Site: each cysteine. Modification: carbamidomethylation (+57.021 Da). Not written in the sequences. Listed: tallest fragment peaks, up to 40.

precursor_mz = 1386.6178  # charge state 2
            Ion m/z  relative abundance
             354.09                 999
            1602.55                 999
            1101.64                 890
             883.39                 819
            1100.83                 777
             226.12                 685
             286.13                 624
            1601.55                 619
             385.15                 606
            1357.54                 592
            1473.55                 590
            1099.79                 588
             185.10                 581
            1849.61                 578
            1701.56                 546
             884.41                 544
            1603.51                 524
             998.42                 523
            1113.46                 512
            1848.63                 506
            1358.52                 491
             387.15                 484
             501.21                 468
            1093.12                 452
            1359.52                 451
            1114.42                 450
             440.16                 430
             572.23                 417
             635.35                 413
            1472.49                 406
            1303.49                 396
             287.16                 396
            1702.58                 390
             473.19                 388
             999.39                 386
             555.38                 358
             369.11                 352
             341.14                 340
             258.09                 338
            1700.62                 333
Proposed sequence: VWTANPQQFVEDEDDDTFSYTVR(+10) (very strong)
Molecular formula: C116[13C]6H172N26[15N]4O44 | Error: -0.6 ppm | Organism: Homo sapiens | Measured neutral mass: 2771.221 Da
Annotation: 883.39 = y(7), 1100.83 = y(18)++, 286.13 = b(2), 1601.55 = y(13), 385.15 = y(3), 1357.54 = y(11), 185.10 = y(1), 884.41 = y(7) iso1, 998.42 = y(8), 1113.46 = y(9), 1358.52 = y(11) iso1, 387.15 = b(3), 1114.42 = y(9) iso1, 440.16 = b(4)-H2O, 572.23 = b(5), 635.35 = y(5), 1472.49 = y(12), 999.39 = y(8) iso1, 369.11 = b(3)-H2O, 258.09 = a(2), 1700.62 = y(14)

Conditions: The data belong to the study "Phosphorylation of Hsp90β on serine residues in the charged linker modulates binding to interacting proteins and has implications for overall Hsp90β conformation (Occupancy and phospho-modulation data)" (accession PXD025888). The sample comes from Homo sapiens. Instrument of acquisition: Orbitrap Fusion. Fragment m/z values are accurate only to about 0.5.